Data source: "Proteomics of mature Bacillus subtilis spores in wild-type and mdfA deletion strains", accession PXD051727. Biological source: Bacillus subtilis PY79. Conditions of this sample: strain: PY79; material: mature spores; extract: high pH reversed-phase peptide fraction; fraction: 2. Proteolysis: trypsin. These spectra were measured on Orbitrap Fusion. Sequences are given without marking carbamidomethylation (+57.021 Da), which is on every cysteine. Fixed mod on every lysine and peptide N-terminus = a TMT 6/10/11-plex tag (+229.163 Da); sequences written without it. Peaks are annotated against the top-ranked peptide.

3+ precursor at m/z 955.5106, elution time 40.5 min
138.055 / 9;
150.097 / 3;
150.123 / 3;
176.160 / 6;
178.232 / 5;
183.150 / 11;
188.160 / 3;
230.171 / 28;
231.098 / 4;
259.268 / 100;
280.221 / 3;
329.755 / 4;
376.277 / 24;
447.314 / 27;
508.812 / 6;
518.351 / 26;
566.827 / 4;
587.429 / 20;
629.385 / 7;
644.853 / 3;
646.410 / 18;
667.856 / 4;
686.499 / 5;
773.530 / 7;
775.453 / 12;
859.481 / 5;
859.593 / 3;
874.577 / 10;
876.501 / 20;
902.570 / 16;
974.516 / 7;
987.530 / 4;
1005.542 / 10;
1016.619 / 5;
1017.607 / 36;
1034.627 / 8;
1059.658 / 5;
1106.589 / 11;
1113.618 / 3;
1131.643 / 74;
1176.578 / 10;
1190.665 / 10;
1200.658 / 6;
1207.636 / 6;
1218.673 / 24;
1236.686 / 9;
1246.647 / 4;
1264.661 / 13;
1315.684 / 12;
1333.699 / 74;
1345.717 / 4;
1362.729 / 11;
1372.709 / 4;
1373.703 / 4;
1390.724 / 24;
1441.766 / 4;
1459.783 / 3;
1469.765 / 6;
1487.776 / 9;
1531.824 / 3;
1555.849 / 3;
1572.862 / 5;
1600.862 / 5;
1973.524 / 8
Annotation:
intact tag 230.17
int(TE) 231.10
y1 376.28
y2 447.31
b5++ 508.81
y3 518.35
b1 587.43
y4-NH3 629.39
y4 646.41
b2 686.50
b3 773.53
y5 775.45
y6-NH3 859.48
a4 874.58
y6 876.50
b4 902.57
y7-H2O 987.53
y7 1005.54
b5 1016.62
y8 1106.59
b6 1131.64
b7-H2O 1200.66
y9 1207.64
b7 1218.67
y10-H2O 1246.65
y10 1264.66
b8-H2O 1315.68
b8 1333.70
a9 1362.73
b9-H2O 1372.71
b9-NH3 1373.70
b9 1390.72
a10 1459.78
b10-H2O 1469.77
b10 1487.78
y13 1531.82
a11 1572.86
b11 1600.86
Best match: KVSENN(+0.98)SN(+0.98)GPIGTTETEQAAK
Match confidence: very strong, 98%
Mods: deamidation on N6 and deamidation on N8 | Chemical formula: C112[13C]12H205N28[15N]3O45 | Monoisotopic mass: 2863.5019 Da | Precursor error: +2.8 ppm | Bonds covered: 20 of 20 | Protein: Catalase X (katX, P94377) | Taxon: Bacillus subtilis | Observed mass: 2863.510 Da | Stretches of unproven order: none